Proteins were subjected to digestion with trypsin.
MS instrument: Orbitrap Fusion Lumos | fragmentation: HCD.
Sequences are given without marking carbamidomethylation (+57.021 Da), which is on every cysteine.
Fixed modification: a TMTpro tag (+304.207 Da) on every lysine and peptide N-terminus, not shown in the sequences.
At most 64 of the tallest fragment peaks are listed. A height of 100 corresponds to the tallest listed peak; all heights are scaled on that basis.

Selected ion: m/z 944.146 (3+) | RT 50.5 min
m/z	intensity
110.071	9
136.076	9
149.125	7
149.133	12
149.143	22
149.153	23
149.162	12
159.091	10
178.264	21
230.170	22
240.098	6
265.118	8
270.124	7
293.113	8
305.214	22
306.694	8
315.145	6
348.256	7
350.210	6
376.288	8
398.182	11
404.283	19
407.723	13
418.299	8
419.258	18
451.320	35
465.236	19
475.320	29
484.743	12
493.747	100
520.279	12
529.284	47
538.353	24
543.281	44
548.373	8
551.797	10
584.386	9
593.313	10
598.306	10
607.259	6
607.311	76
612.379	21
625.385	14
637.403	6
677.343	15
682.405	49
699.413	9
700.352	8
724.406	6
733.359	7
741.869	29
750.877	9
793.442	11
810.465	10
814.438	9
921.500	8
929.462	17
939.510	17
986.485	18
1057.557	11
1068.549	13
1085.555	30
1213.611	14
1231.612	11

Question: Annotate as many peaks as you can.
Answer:
- 451.320: y1
- 538.353: y2
- 625.385: y3
- 682.405: y4
- 810.465: y5
- 939.510: y6
- 1068.549: y7
- 1231.612: y8
- 404.283: b1
- 475.320: b2
- 612.379: b3
- 306.694: b3(2+)
- 699.413: b4
- 350.210: b4(2+)
- 814.438: b5
- 407.723: b5(2+)
- 929.462: b6
- 465.236: b6(2+)
- 986.485: b7
- 493.747: b7(2+)
- 1085.555: b8
- 543.281: b8(2+)
- 1213.611: b9
- 607.311: b9(2+)
- 700.352: b10(2+)
- 750.877: b11(2+)
- 793.442: y5-17
- 921.500: y6-18
- 484.743: b7-18(2+)
- 598.306: b9-18(2+)
- 741.869: b11-18(2+)
- 376.288: a1
- 584.386: a3
- 1057.557: a8
- 265.118: YE-28 internal
- 293.113: YE internal
- 315.145: QW internal
- 110.071: imm(H)
- 136.076: imm(Y)
- 159.091: imm(W)
- 305.214: cleaved tag

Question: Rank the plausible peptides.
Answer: VAHSDDGVQWTVYEEQGSSK
Conf.: 99%

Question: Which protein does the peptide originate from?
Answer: Lactadherin (Mfge8, P21956), residues 399 to 418.

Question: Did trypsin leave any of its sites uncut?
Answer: Missed sites: 0.

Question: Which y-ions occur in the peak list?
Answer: y1, y2, y3, y4, y5, y6, y7 and y8.